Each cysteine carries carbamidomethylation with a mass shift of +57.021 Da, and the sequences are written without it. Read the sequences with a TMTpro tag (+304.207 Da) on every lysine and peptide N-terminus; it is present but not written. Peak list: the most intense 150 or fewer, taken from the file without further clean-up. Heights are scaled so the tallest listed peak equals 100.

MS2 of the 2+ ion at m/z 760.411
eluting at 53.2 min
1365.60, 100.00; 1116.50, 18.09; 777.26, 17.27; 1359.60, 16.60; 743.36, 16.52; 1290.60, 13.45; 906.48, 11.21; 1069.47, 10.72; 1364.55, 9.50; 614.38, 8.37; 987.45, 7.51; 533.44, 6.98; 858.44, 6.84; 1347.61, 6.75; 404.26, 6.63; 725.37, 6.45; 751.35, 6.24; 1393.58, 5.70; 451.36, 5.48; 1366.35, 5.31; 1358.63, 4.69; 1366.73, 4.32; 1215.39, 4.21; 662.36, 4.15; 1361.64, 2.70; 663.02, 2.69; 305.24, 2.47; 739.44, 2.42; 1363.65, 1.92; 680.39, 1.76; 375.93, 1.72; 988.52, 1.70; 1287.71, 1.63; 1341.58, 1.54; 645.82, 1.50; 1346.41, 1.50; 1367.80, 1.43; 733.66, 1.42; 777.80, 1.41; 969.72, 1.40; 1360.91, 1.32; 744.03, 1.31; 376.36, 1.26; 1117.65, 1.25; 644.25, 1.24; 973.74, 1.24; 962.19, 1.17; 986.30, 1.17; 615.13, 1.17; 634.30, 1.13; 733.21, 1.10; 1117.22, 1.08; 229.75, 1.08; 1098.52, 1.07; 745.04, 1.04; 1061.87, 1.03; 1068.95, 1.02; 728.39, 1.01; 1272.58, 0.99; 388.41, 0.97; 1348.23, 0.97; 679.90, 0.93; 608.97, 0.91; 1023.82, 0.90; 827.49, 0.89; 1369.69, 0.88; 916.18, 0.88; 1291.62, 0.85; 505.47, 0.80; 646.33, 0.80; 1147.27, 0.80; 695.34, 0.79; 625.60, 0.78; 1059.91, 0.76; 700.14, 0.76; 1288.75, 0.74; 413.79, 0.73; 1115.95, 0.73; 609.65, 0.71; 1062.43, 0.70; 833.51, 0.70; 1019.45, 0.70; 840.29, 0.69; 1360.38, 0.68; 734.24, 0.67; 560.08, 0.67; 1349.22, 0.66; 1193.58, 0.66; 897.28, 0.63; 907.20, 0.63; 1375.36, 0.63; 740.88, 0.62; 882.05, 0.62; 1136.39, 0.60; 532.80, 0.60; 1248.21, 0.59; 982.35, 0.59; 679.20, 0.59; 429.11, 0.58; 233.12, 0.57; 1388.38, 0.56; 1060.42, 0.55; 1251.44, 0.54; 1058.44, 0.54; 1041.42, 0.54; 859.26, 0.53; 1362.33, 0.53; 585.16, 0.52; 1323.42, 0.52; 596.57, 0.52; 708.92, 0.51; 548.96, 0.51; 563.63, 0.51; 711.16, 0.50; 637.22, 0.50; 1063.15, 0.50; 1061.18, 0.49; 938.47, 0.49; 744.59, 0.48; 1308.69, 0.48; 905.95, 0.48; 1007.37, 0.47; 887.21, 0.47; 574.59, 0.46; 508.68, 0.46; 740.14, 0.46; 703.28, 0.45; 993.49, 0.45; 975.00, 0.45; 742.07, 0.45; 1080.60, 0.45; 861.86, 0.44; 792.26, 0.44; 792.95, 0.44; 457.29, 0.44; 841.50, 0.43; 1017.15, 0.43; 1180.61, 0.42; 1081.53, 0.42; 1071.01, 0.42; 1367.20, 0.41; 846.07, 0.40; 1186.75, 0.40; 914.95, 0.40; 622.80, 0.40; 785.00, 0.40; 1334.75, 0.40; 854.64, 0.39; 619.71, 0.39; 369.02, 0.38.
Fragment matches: y1 +K 451.36, y2 +Y 614.38, y3 +E 743.36, y4 +D 858.44, y5 +E 987.45, y6 +E 1116.50, b1 +V 404.26, b2 +E 533.44, b3 +E 662.36, b4 +D 777.26, b5 +E 906.48, b6 +Y 1069.47, y3-H2O 725.37, parent-H2O++ 751.35, y4 M+1 859.26, y5 M+1 988.52
Top candidate: VEEDEYK
P(correct): 99%
Mods: only the fixed ones
Formula: C55[13C]14H108N10[15N]4O23
Share of listed intensity explained: 33%
Measured neutral mass: 1518.807 Da
Peptide ends: one end was not made by the enzyme
Residues the ladder does not order: none

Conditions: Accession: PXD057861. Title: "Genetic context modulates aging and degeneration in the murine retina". Taxonomy: Mus musculus. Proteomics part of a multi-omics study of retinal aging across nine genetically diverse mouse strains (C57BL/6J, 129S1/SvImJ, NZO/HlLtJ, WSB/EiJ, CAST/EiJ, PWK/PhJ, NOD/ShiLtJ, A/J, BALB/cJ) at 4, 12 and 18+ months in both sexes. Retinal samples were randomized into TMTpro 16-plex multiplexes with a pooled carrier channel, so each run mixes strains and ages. Sample conditions: material: retina; mixed conditions: nine mouse strains at 4, 12 and 18 months, both sexes, plus pooled carrier channel. Enzyme used for proteolysis: trypsin. Instrument = Orbitrap Eclipse; fragmentation = CID. Fragment m/z values are accurate only to about 0.5.